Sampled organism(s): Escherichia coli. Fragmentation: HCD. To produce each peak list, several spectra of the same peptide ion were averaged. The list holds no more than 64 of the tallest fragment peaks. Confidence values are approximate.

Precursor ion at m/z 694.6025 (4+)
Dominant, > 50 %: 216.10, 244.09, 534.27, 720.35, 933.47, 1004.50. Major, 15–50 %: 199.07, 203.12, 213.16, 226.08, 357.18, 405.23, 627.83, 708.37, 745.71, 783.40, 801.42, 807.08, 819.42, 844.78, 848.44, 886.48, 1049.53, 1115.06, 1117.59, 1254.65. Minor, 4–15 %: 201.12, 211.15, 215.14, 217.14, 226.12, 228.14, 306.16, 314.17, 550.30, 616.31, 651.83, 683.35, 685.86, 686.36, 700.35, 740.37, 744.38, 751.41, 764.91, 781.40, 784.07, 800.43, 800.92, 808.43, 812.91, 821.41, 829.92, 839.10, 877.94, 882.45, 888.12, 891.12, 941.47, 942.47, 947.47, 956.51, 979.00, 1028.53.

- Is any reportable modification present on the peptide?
  None.

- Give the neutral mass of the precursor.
  Neutral mass: 2774.381 Da; formula: (m/z − 1.00728) × 4.

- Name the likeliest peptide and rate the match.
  {"NELALHSKEELEQHLANVWEVMR": "very high, 99%"}

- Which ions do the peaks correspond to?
  1004.50 [y8], 720.35 [y5], 244.09 [b2], 534.27 [y4], 216.10 [a2], 933.47 [y7], 1117.59 [y9], 844.78 [y21 3+], 405.23 [y3], 226.08 [b2-H2O], 357.18 [b3], 807.08 [y20 3+], 1049.53 [y17 2+], 745.71 [y18 3+], 819.42 [y6], 801.42 [y6-H2O], 1254.65 [y10], 627.83 [y10 2+], 783.40 [y19 3+], 979.00 [b17 2+], 829.92 [b14 2+], 683.35 [y11-NH3 2+], 1028.53 [b18 2+], 306.16 [y2], 314.17 [int. ELA], 877.94 [b15-NH3 2+]

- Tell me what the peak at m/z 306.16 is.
  Identity of m/z 306.16: y2 - the last 2 residues (MR), charge 1+.

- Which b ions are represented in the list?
  b2, b3, b14, b17 and b18.

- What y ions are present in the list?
  y2, y3, y4, y5, y6, y7, y8, y9, y10, y17, y18, y19, y20 and y21.